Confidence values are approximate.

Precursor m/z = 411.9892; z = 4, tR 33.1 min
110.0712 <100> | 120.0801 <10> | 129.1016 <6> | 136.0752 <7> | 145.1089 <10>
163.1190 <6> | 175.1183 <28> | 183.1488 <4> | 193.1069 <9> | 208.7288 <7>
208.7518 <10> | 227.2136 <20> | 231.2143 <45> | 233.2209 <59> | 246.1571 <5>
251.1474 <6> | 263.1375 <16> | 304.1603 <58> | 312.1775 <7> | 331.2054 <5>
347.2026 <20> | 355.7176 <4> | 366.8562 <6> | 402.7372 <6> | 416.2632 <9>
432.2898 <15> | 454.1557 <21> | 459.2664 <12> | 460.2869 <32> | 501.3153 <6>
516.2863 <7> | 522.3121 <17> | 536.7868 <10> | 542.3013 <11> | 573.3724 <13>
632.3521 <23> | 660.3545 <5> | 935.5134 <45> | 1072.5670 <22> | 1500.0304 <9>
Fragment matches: 175.1183 [y1]; 304.1603 [y2]; 402.7372 [y5++]; 935.5134 [y6]; 1072.5670 [y7]; 536.7868 [y7++]; 246.1571 [b1]; 347.2026 [b2]; 460.2869 [b3]; 573.3724 [b4]; 355.7176 [b5++]; 432.2898 [a3]; 251.1474 [int LH]; 501.3153 [int LK[iTRAQ4plex]D]; 632.3521 [int MLK[iTRAQ4plex]D]; 110.0712 [immonium H]; 145.1089 [whole tag]
Proposed peptide: [iTRAQ4plex]-TTLLHMLK[iTRAQ4plex]DER
Estimated confidence: 99%
Not ruled out: none close
Theoretical neutral mass: 1643.9272 Da; Precursor error: +0.3 ppm; Matched intensity: 57%; Backbone bonds with an ion: 8 of 10; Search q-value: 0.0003

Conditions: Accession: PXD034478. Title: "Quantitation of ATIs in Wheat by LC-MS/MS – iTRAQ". Species listed for the study: Triticum aestivum and Triticum turgidum subsp. durum. Flour extracted with 50% 1-propanol/Tris/DTT (total extractable protein), acetone precipitation, trypsin digestion, iTRAQ 4-plex labelling, high-pH RP fractionation into 12 fractions, nanoLC on PepMap C18 with Q Exactive HF DDA. Sample details: material: wholemeal flour (grain); extract: total extractable protein (50% 1-propanol, Tris-HCl, DTT), tryptic peptides; itraq mix: control cultivar (114, 116) and ATI-silenced line (115, 117). Proteins were digested with trypsin. MS instrument: Q Exactive HF.